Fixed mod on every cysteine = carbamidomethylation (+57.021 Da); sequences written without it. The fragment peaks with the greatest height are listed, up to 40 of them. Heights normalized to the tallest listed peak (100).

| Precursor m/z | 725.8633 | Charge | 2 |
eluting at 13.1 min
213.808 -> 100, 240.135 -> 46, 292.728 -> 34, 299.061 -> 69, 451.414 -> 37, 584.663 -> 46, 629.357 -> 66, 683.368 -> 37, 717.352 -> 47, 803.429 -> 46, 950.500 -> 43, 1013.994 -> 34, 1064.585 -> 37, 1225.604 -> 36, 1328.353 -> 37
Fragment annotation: {"629.357": "y5", "803.429": "y7 +SS", "950.500": "y8 +F", "240.135": "b2-H2O", "717.352": "precursor-NH3^2+"}
Sequences that fit:
- KEENFSSPK(+72.02)NAK (0.40)
- other (0.60)
Observed mass: 1449.712 Da

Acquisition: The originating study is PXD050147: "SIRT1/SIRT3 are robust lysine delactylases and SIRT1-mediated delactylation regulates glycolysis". The material is from Homo sapiens. The study asks whether the sirtuins SIRT1 and SIRT3 remove lysine lactylation (Kla) and which proteins they target. Proteins from wild-type, SIRT1 knockout and SIRT3 knockout HepG2 cells were digested, and lactylated or acetylated peptides were enriched with pan-specific antibodies and quantified. Digest: trypsin. For these measurements the instrument was Q Exactive HF and fragmentation was done by HCD.